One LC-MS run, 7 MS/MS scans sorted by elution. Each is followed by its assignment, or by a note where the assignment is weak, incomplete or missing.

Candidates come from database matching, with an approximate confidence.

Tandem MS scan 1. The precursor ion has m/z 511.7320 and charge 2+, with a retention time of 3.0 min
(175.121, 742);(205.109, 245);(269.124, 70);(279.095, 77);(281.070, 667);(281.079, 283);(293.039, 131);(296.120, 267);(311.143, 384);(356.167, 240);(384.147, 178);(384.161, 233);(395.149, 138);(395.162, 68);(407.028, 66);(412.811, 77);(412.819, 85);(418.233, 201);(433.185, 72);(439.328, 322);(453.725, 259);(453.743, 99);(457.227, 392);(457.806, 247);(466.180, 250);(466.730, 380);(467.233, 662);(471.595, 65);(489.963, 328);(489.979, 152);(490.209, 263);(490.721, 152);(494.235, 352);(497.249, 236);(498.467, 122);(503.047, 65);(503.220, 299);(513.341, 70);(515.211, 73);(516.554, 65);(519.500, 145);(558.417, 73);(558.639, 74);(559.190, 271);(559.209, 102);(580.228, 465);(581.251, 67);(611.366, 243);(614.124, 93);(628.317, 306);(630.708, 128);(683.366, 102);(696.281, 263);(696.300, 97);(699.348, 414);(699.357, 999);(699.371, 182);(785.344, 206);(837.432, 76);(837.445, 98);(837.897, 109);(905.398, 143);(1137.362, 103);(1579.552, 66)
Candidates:
1) (+26.02)-C(+57.02)HAANPNGR (fair, 70%)
2) another sequence or form (speculative, 30%)
Labelled peaks:
(175.121, 742) = y1;(205.109, 245) = unassigned;(269.124, 70) = int PNG;(279.095, 77) = unassigned;(281.070, 667) = unassigned;(281.079, 283) = unassigned;(293.039, 131) = unassigned;(296.120, 267) = a2;(311.143, 384) = unassigned;(356.167, 240) = unassigned;(384.147, 178) = unassigned;(384.161, 233) = unassigned;(395.149, 138) = b3;(395.162, 68) = unassigned;(407.028, 66) = unassigned;(412.811, 77) = unassigned;(412.819, 85) = unassigned;(418.233, 201) = unassigned;(433.185, 72) = unassigned;(439.328, 322) = unassigned;(453.725, 259) = unassigned;(453.743, 99) = unassigned;(457.227, 392) = unassigned;(457.806, 247) = unassigned;(466.180, 250) = b4;(466.730, 380) = unassigned;(467.233, 662) = unassigned;(471.595, 65) = unassigned;(489.963, 328) = unassigned;(489.979, 152) = unassigned;(490.209, 263) = unassigned;(490.721, 152) = unassigned;(494.235, 352) = unassigned;(497.249, 236) = unassigned;(498.467, 122) = unassigned;(503.047, 65) = unassigned;(503.220, 299) = parent-NH3^2+;(513.341, 70) = unassigned;(515.211, 73) = unassigned;(516.554, 65) = unassigned;(519.500, 145) = unassigned;(558.417, 73) = unassigned;(558.639, 74) = unassigned;(559.190, 271) = unassigned;(559.209, 102) = unassigned;(580.228, 465) = b5;(581.251, 67) = unassigned;(611.366, 243) = unassigned;(614.124, 93) = unassigned;(628.317, 306) = y6;(630.708, 128) = unassigned;(683.366, 102) = unassigned;(696.281, 263) = unassigned;(696.300, 97) = unassigned;(699.348, 414) = unassigned;(699.357, 999) = y7;(699.371, 182) = unassigned;(785.344, 206) = unassigned;(837.432, 76) = unassigned;(837.445, 98) = unassigned;(837.897, 109) = unassigned;(905.398, 143) = unassigned;(1137.362, 103) = unassigned;(1579.552, 66) = unassigned

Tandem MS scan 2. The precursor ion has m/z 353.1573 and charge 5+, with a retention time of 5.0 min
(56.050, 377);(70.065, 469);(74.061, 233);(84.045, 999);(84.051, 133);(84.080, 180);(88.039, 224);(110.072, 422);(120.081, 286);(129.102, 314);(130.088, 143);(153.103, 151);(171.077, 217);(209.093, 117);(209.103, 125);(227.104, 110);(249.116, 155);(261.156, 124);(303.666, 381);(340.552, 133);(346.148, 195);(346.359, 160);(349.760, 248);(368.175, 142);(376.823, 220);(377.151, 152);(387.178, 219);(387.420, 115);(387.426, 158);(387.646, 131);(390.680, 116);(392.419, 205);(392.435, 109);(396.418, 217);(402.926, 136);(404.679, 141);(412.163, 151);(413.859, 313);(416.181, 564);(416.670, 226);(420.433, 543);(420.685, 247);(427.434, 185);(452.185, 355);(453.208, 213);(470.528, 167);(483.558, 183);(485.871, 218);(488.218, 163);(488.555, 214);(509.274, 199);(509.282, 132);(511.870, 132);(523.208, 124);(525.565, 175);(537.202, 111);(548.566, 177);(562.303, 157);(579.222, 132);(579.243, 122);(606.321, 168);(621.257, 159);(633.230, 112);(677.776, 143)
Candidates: no reliable match

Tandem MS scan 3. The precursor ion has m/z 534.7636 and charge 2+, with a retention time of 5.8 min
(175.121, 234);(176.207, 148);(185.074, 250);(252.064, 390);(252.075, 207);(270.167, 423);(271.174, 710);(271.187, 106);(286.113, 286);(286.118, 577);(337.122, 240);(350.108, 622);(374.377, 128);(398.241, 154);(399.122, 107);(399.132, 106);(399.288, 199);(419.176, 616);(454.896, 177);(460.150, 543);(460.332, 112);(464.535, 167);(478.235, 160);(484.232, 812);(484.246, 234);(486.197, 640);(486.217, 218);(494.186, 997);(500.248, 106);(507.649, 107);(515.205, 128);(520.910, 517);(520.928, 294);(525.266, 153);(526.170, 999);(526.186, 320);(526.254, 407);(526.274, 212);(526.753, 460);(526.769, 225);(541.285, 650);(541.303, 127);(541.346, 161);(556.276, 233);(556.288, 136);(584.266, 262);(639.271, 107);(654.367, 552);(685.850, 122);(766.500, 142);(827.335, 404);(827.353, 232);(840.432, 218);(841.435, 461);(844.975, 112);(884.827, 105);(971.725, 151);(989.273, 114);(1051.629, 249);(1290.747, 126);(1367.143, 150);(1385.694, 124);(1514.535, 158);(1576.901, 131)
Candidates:
1) NNGEITQHR (fair, 75%)
2) another sequence or form (speculative, 25%)
Labelled peaks:
(175.121, 234) = y1;(176.207, 148) = unassigned;(185.074, 250) = unassigned;(252.064, 390) = unassigned;(252.075, 207) = unassigned;(270.167, 423) = unassigned;(271.174, 710) = unassigned;(271.187, 106) = unassigned;(286.113, 286) = b3;(286.118, 577) = unassigned;(337.122, 240) = unassigned;(350.108, 622) = unassigned;(374.377, 128) = unassigned;(398.241, 154) = unassigned;(399.122, 107) = unassigned;(399.132, 106) = unassigned;(399.288, 199) = unassigned;(419.176, 616) = unassigned;(454.896, 177) = unassigned;(460.150, 543) = unassigned;(460.332, 112) = unassigned;(464.535, 167) = unassigned;(478.235, 160) = unassigned;(484.232, 812) = unassigned;(484.246, 234) = unassigned;(486.197, 640) = unassigned;(486.217, 218) = unassigned;(494.186, 997) = unassigned;(500.248, 106) = unassigned;(507.649, 107) = unassigned;(515.205, 128) = unassigned;(520.910, 517) = unassigned;(520.928, 294) = unassigned;(525.266, 153) = unassigned;(526.170, 999) = unassigned;(526.186, 320) = unassigned;(526.254, 407) = parent-NH3^2+;(526.274, 212) = unassigned;(526.753, 460) = parent-NH3^2+ 13C;(526.769, 225) = unassigned;(541.285, 650) = y4;(541.303, 127) = unassigned;(541.346, 161) = unassigned;(556.276, 233) = unassigned;(556.288, 136) = unassigned;(584.266, 262) = unassigned;(639.271, 107) = unassigned;(654.367, 552) = y5;(685.850, 122) = unassigned;(766.500, 142) = unassigned;(827.335, 404) = unassigned;(827.353, 232) = unassigned;(840.432, 218) = y7;(841.435, 461) = unassigned;(844.975, 112) = unassigned;(884.827, 105) = unassigned;(971.725, 151) = unassigned;(989.273, 114) = unassigned;(1051.629, 249) = unassigned;(1290.747, 126) = unassigned;(1367.143, 150) = unassigned;(1385.694, 124) = unassigned;(1514.535, 158) = unassigned;(1576.901, 131) = unassigned

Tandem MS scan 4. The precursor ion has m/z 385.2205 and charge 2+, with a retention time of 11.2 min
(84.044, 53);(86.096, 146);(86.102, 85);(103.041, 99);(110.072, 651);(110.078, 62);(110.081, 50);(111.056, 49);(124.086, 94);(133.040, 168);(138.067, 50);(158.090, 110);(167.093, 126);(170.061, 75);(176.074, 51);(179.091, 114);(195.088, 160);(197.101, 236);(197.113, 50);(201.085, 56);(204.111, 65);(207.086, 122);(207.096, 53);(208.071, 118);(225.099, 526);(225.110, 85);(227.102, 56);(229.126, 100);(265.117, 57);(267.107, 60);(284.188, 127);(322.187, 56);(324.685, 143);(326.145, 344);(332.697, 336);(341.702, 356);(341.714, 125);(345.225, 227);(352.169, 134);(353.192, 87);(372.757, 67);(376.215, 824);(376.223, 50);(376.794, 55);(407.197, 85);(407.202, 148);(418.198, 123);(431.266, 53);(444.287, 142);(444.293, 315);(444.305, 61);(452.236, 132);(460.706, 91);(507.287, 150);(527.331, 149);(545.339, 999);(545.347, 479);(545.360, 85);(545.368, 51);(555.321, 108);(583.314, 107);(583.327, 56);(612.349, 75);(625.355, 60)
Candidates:
1) SHTVVAR (good, 95%)
Mods: none
Molecular formula: C32H56N12O10
Calculated monoisotopic mass: 768.4242 Da
Mass error: +2.9 ppm
Peptide ends: one end was not made by the enzyme
Labelled peaks:
(84.044, 53) = unassigned;(86.096, 146) = unassigned;(86.102, 85) = unassigned;(103.041, 99) = unassigned;(110.072, 651) = imm H;(110.078, 62) = unassigned;(110.081, 50) = unassigned;(111.056, 49) = unassigned;(124.086, 94) = unassigned;(133.040, 168) = unassigned;(138.067, 50) = unassigned;(158.090, 110) = y1-NH3;(167.093, 126) = unassigned;(170.061, 75) = unassigned;(176.074, 51) = unassigned;(179.091, 114) = unassigned;(195.088, 160) = unassigned;(197.101, 236) = a2;(197.113, 50) = unassigned;(201.085, 56) = unassigned;(204.111, 65) = unassigned;(207.086, 122) = b2-H2O;(207.096, 53) = unassigned;(208.071, 118) = unassigned;(225.099, 526) = b2;(225.110, 85) = unassigned;(227.102, 56) = unassigned;(229.126, 100) = y2-NH3;(265.117, 57) = unassigned;(267.107, 60) = unassigned;(284.188, 127) = unassigned;(322.187, 56) = unassigned;(324.685, 143) = unassigned;(326.145, 344) = b3;(332.697, 336) = y6-H2O^2+;(341.702, 356) = y6^2+;(341.714, 125) = unassigned;(345.225, 227) = y3;(352.169, 134) = unassigned;(353.192, 87) = unassigned;(372.757, 67) = unassigned;(376.215, 824) = parent-H2O^2+;(376.223, 50) = unassigned;(376.794, 55) = unassigned;(407.197, 85) = unassigned;(407.202, 148) = b4-H2O;(418.198, 123) = unassigned;(431.266, 53) = unassigned;(444.287, 142) = unassigned;(444.293, 315) = y4;(444.305, 61) = unassigned;(452.236, 132) = unassigned;(460.706, 91) = unassigned;(507.287, 150) = unassigned;(527.331, 149) = y5-H2O;(545.339, 999) = y5;(545.347, 479) = unassigned;(545.360, 85) = unassigned;(545.368, 51) = unassigned;(555.321, 108) = unassigned;(583.314, 107) = unassigned;(583.327, 56) = unassigned;(612.349, 75) = unassigned;(625.355, 60) = unassigned

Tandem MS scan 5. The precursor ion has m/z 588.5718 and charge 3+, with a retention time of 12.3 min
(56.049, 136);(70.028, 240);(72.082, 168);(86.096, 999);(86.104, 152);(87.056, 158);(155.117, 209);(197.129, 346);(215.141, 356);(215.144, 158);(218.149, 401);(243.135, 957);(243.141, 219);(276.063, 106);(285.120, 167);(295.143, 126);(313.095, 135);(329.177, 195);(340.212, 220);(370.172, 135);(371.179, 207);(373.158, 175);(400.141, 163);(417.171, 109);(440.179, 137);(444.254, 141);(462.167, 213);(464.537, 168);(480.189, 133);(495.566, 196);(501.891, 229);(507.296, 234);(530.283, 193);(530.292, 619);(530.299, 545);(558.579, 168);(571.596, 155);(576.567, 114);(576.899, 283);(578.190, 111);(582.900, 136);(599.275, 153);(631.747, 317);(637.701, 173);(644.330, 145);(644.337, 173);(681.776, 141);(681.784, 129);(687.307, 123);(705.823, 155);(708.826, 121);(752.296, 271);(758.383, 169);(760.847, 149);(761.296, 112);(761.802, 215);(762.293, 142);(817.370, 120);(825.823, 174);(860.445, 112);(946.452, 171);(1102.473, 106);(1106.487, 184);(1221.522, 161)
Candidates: unknown

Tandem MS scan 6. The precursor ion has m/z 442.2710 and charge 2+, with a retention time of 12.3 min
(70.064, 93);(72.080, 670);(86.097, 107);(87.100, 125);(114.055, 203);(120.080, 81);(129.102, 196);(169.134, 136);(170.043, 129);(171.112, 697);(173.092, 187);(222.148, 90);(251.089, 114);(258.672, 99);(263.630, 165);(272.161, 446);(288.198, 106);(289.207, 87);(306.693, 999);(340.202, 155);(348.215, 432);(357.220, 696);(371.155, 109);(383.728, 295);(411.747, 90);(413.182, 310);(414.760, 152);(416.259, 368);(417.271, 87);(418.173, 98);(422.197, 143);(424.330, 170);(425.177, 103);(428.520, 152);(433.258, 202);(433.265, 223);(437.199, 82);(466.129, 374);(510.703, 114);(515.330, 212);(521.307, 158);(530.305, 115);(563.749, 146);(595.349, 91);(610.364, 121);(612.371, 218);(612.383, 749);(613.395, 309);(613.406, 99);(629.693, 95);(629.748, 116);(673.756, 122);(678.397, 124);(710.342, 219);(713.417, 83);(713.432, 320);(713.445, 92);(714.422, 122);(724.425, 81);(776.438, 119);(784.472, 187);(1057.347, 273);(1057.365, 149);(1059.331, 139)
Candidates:
1) VATPVQLR (firm, 99%)
Mods: none
Molecular formula: C39H70N12O11
Calculated monoisotopic mass: 882.5287 Da
Mass error: -1.4 ppm
Peptide ends: one end was not made by the enzyme
Labelled peaks:
(70.064, 93) = imm P;(72.080, 670) = imm V;(86.097, 107) = imm L/I;(87.100, 125) = unassigned;(114.055, 203) = unassigned;(120.080, 81) = unassigned;(129.102, 196) = unassigned;(169.134, 136) = unassigned;(170.043, 129) = unassigned;(171.112, 697) = b2;(173.092, 187) = int AT;(222.148, 90) = unassigned;(251.089, 114) = unassigned;(258.672, 99) = unassigned;(263.630, 165) = unassigned;(272.161, 446) = b3;(288.198, 106) = y2;(289.207, 87) = unassigned;(306.693, 999) = y5^2+;(340.202, 155) = unassigned;(348.215, 432) = y6-H2O^2+;(357.220, 696) = y6^2+;(371.155, 109) = unassigned;(383.728, 295) = y7-H2O^2+;(411.747, 90) = unassigned;(413.182, 310) = unassigned;(414.760, 152) = unassigned;(416.259, 368) = y3;(417.271, 87) = unassigned;(418.173, 98) = unassigned;(422.197, 143) = unassigned;(424.330, 170) = unassigned;(425.177, 103) = unassigned;(428.520, 152) = unassigned;(433.258, 202) = unassigned;(433.265, 223) = parent-H2O^2+;(437.199, 82) = unassigned;(466.129, 374) = unassigned;(510.703, 114) = unassigned;(515.330, 212) = y4;(521.307, 158) = unassigned;(530.305, 115) = unassigned;(563.749, 146) = unassigned;(595.349, 91) = y5-NH3;(610.364, 121) = unassigned;(612.371, 218) = unassigned;(612.383, 749) = y5;(613.395, 309) = unassigned;(613.406, 99) = unassigned;(629.693, 95) = unassigned;(629.748, 116) = unassigned;(673.756, 122) = unassigned;(678.397, 124) = unassigned;(710.342, 219) = unassigned;(713.417, 83) = unassigned;(713.432, 320) = y6;(713.445, 92) = unassigned;(714.422, 122) = unassigned;(724.425, 81) = unassigned;(776.438, 119) = unassigned;(784.472, 187) = y7;(1057.347, 273) = unassigned;(1057.365, 149) = unassigned;(1059.331, 139) = unassigned

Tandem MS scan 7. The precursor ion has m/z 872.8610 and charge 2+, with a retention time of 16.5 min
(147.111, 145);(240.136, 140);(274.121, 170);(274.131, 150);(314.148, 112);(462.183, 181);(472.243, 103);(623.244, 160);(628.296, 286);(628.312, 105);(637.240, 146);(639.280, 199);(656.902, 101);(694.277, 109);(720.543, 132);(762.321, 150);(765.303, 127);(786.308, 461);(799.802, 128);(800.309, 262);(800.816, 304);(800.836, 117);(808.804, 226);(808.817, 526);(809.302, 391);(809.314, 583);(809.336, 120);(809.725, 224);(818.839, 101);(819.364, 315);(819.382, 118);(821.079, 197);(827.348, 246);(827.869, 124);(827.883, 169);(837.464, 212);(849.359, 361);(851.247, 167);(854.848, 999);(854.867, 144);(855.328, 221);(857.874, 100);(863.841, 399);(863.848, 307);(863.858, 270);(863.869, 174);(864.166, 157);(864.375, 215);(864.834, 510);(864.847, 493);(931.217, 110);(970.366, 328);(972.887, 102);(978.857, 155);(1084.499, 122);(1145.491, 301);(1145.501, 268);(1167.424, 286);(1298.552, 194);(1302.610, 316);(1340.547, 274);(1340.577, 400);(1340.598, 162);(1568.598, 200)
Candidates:
1) LC(+57.02)MGSGLNLC(+57.02)EPNNK, carrying a calcium ion in place of two protons (+37.947 Da) at an undetermined site (speculative, 30%)
2) another sequence or form (fair, 70%)
Labelled peaks:
(147.111, 145) = y1;(240.136, 140) = unassigned;(274.121, 170) = b2;(274.131, 150) = unassigned;(314.148, 112) = unassigned;(462.183, 181) = b4;(472.243, 103) = y4;(623.244, 160) = unassigned;(628.296, 286) = unassigned;(628.312, 105) = unassigned;(637.240, 146) = unassigned;(639.280, 199) = unassigned;(656.902, 101) = unassigned;(694.277, 109) = unassigned;(720.543, 132) = unassigned;(762.321, 150) = unassigned;(765.303, 127) = unassigned;(786.308, 461) = unassigned;(799.802, 128) = unassigned;(800.309, 262) = unassigned;(800.816, 304) = unassigned;(800.836, 117) = unassigned;(808.804, 226) = unassigned;(808.817, 526) = unassigned;(809.302, 391) = unassigned;(809.314, 583) = unassigned;(809.336, 120) = unassigned;(809.725, 224) = unassigned;(818.839, 101) = unassigned;(819.364, 315) = unassigned;(819.382, 118) = unassigned;(821.079, 197) = unassigned;(827.348, 246) = unassigned;(827.869, 124) = unassigned;(827.883, 169) = unassigned;(837.464, 212) = unassigned;(849.359, 361) = unassigned;(851.247, 167) = unassigned;(854.848, 999) = unassigned;(854.867, 144) = unassigned;(855.328, 221) = unassigned;(857.874, 100) = unassigned;(863.841, 399) = unassigned;(863.848, 307) = unassigned;(863.858, 270) = parent-H2O^2+;(863.869, 174) = unassigned;(864.166, 157) = unassigned;(864.375, 215) = unassigned;(864.834, 510) = unassigned;(864.847, 493) = unassigned;(931.217, 110) = unassigned;(970.366, 328) = unassigned;(972.887, 102) = unassigned;(978.857, 155) = unassigned;(1084.499, 122) = unassigned;(1145.491, 301) = unassigned;(1145.501, 268) = unassigned;(1167.424, 286) = unassigned;(1298.552, 194) = unassigned;(1302.610, 316) = unassigned;(1340.547, 274) = y12;(1340.577, 400) = unassigned;(1340.598, 162) = unassigned;(1568.598, 200) = unassigned

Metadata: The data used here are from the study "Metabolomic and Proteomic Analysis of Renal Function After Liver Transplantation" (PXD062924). The sample analysed here came from Homo sapiens. Serum from liver transplant recipients with normal or impaired kidney function after transplantation, plus one patient whose kidney function recovered, was profiled by untargeted metabolomics and proteomics at 2 and 5 weeks post-transplant. The runs deposited here are repeated iterative MS/MS acquisitions of a pooled, albumin and immunoglobulin depleted serum digest used for peptide identification. Experimental condition: run type: pooled QC; method: iterative MS/MS, 8 µl injection, HSA/immunoglobulin depleted. Digestion: trypsin. Note that fragmentation was by CID.